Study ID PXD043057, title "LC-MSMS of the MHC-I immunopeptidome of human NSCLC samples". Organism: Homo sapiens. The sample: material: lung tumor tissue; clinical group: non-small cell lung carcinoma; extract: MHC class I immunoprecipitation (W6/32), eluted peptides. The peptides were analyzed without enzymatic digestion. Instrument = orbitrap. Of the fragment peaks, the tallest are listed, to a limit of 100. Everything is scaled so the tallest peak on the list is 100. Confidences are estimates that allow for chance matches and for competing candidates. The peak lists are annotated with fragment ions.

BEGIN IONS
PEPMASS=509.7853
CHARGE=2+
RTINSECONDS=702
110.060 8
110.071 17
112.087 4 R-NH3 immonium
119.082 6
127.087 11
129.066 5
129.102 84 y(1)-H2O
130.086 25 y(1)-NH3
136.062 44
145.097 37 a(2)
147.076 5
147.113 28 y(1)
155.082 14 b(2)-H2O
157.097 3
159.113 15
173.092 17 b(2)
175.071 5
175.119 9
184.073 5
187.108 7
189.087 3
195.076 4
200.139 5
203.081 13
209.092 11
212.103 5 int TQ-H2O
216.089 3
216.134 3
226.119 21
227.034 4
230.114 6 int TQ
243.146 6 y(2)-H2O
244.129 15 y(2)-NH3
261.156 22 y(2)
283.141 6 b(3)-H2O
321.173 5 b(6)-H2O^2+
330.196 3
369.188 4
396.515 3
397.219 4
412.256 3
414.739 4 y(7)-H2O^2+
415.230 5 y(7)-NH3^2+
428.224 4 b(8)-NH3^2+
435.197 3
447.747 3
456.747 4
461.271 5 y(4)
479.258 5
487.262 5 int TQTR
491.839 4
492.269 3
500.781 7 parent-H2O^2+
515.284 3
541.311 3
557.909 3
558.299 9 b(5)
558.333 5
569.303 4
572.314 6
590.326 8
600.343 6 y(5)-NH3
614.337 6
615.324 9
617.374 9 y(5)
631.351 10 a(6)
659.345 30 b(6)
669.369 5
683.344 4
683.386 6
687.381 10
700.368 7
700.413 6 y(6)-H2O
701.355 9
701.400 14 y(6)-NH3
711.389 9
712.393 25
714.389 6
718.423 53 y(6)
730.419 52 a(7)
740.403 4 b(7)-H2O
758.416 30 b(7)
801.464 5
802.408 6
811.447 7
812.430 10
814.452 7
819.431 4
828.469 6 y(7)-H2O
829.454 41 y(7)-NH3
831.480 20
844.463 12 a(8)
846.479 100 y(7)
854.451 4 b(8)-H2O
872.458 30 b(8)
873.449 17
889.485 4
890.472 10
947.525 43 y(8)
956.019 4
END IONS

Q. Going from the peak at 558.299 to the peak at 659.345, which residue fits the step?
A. The residue matching the gap of 101.046 is threonine (T), residue mass 101.048.

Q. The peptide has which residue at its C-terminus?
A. Lysine (K).

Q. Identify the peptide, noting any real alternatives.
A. ATQTRTVNK [99%]

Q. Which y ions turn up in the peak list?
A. y1, y2, y4, y5, y6, y7 and y8.

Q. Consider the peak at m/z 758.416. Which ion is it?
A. mz=758.416; ion=b(7); description=the first 7 residues (ATQTRTV), charge 1+

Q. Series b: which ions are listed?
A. b2, b5, b6, b7 and b8.

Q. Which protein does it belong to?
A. Pre-mRNA-processing-splicing factor 8 (PRPF8, Q6P2Q9), residues 2041 to 2049.